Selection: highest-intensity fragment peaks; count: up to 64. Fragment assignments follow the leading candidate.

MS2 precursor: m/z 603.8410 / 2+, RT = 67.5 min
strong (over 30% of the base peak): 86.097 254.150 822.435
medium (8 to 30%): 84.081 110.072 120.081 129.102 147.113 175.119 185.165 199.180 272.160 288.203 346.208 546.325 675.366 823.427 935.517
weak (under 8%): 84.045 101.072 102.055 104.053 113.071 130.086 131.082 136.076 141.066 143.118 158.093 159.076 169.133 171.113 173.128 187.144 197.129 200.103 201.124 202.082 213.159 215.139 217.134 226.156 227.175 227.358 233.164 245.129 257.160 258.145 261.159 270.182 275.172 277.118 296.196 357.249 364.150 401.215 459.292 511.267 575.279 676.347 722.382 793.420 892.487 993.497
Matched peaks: y1 at 147.113; y2 at 275.172; y3 at 346.208; y4 at 459.292; y5 at 546.325; y6 at 675.366; y7 at 822.435; y8 at 935.517; b2 at 159.076; b3 at 272.160; y1-18 at 129.102; y1-17 at 130.086; y2-18 at 257.160; y2-17 at 258.145; b2-18 at 141.066; b3-18 at 254.150; a2 at 131.082; SI-28 internal at 173.128; TL-28 internal at 187.144; TL-18 internal at 197.129; LL-28 internal at 199.180; AQ internal at 200.103; SI internal at 201.124; TL internal at 215.139; LL internal at 227.175; LF-28 internal at 233.164; LF internal at 261.159; FE internal at 277.118; FES internal at 364.150; imm E-18 at 84.045; imm K-17 at 84.081; imm L/I at 86.097; imm Q at 101.072; imm E at 102.055; imm F at 120.081
Peptide: GTLLFESIAQK, very strong, 99%
Molecular formula: C55H91N13O17
Error: +1.5 ppm
Bonds covered: 9 of 10
Taxon: Myxococcus xanthus

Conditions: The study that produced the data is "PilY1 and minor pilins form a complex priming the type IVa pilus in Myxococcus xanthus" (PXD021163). The specimen is from Myxococcus xanthus DK 1622. Sample conditions: strain: DK1622 derivative. The proteins had been digested by trypsin. Data were collected on Q Exactive.